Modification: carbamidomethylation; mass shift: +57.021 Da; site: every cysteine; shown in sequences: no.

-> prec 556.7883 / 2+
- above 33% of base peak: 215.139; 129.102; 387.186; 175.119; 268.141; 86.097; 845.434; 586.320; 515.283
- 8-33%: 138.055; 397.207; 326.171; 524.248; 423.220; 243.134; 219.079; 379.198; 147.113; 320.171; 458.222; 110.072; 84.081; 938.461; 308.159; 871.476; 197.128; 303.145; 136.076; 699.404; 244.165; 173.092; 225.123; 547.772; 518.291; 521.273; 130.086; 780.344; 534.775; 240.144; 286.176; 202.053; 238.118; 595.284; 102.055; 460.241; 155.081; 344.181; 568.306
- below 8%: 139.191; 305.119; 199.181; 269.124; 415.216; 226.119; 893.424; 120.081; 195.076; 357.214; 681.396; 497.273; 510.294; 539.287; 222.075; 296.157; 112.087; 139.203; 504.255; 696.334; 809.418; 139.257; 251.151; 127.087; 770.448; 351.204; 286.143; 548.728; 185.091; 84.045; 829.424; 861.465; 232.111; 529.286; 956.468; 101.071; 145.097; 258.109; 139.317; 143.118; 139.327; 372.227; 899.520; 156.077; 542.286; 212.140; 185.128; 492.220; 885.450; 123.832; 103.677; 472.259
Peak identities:
84.045	a1+
86.097	Imm-L/I
101.071	Imm-Q
102.055	Imm-E
112.087	Imm-R-NH3
175.119	y1+
240.144	a2+
268.141	b2+
326.171	int(ETL-H2O)
344.181	int(ETL)
423.220	y7++
518.291	y4+
542.286	int(PTETL)
595.284	b5+
696.334	b6+
809.418	b7+
845.434	y7+
938.461	b8+
Interpretation: [-17.0265]-QRPTETLER
Probability: 95%
Modifications: cyclisation to pyroglutamate on the N-terminus
Molecular formula: C46H77N15O17
Calculated monoisotopic mass: 1111.5622 Da
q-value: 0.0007
Protein's organism: Psylliodes chrysocephalus
Measured neutral mass: 1111.562 Da

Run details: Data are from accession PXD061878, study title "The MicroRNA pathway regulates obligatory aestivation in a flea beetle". The sample comes from Psylliodes chrysocephalus. Experimental condition: material: whole body, adult females (pool of 4). Digestion of the proteins employed trypsin. Instrument: Q Exactive; fragmentation: HCD.